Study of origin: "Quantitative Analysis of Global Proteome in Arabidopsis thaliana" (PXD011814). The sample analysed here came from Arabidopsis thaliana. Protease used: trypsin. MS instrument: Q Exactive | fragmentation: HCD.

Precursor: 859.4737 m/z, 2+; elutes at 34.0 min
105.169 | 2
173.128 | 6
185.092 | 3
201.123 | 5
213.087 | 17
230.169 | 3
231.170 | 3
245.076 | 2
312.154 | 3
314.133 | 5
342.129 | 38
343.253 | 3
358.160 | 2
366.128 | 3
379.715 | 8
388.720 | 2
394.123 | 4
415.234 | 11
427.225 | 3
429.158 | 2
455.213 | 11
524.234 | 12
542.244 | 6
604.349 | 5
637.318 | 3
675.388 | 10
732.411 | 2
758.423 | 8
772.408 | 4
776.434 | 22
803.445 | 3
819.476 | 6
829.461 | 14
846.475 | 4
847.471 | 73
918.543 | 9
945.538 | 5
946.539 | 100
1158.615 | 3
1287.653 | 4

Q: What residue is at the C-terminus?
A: Valine [V].

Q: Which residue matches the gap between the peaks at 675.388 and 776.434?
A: They sit 101.046 apart, and that matches threonine (T) (residue mass 101.048).

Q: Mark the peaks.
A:
| m/z | ion |
|---|---|
| 231.170 | y_2 |
| 772.408 | y_7 |
| 343.253 | b_1 |
| 604.349 | b_4 |
| 675.388 | b_5 |
| 776.434 | b_6 |
| 847.471 | b_7 |
| 946.539 | b_8 |
| 1158.615 | b_10 |
| 1287.653 | b_11 |
| 758.423 | b_6-H2O |
| 829.461 | b_7-H2O |
| 819.476 | a_7 |
| 918.543 | a_8 |
| 173.128 | int. LS-CO |
| 185.092 | int. PD-CO |
| 201.123 | int. LS |
| 213.087 | int. PD |
| 245.076 | int. DE |
| 312.154 | int. VPD |
| 342.129 | int. PDE |
| 358.160 | int. DEL |
| 455.213 | int. PDEL |
| 542.244 | int. PDELS |
| 230.169 | intact tag |

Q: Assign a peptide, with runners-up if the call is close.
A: [+229.1629]-LSSSATAVPDELSLV
Confidence: 99%

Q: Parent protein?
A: Zeta-carotene desaturase, chloroplastic/chromoplastic (ZDS1, Q38893), residues 544 to 558; it is shared, with other genes numbering 1.